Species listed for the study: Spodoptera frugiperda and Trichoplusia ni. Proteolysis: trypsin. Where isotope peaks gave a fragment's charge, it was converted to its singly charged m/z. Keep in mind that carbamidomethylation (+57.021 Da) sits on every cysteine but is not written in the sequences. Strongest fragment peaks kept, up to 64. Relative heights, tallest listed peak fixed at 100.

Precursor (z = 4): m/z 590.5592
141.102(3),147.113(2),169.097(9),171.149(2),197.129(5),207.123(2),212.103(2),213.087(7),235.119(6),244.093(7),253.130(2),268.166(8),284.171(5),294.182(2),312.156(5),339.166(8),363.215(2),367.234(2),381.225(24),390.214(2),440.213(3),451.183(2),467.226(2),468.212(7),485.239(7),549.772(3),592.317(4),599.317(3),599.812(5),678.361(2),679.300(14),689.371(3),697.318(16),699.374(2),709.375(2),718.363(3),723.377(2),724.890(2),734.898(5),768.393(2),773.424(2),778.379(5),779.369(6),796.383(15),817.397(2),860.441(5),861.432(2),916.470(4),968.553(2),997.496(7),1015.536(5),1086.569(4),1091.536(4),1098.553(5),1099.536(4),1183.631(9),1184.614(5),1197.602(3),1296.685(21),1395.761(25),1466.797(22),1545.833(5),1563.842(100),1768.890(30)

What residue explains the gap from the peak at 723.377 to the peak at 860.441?
Gap of 137.064 observed, consistent with residue mass 137.059 for histidine (H).

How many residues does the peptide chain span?
It has 21 residues.

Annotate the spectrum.
147.113 y1 +K, 284.171 y2 +H, 381.225 y3 +P, 723.377 y6 +NEV, 860.441 y7 +H, 997.496 y8 +H, 1098.553 y9 +T, 549.772 y9^2+, 1197.602 y10 +V, 599.317 y10^2+, 1296.685 y11 +V, 1395.761 y12 +V, 1466.797 y13 +A, 1563.842 y14 +P, 485.239 b4, 697.318 b6 +PD, 796.383 b7 +V, 363.215 y3-H2O, 592.317 y5-NH3, 689.371 y12-H2O^2+, 724.890 y13-H2O^2+, 1545.833 y14-H2O, 773.424 y14-H2O^2+, 339.166 b3-NH3, 467.226 b4-H2O, 468.212 b4-NH3, 679.300 b6-H2O, 778.379 b7-H2O, 779.369 b7-NH3, 768.393 a7, 141.102 PA-CO internal, 169.097 PA internal, 197.129 VP internal, 207.123 PH-CO internal, 213.087 PD internal, 235.119 PH internal, 244.093 NE internal, 268.166 VPA internal, 312.156 PDV internal, 367.234 VPAV internal, 440.213 NEVP internal

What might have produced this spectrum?
QLNEPDVPAVVVTHHNEVPHK, 0.99

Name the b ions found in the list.
b4, b6 and b7.

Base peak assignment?
m/z 1563.842 is assigned as y14, that is, the last 14 residues (PAVVVTHHNEVPHK), charge 1+.

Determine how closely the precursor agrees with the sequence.
m/z calculated: 590.5593. Resulting error: -0.1 ppm.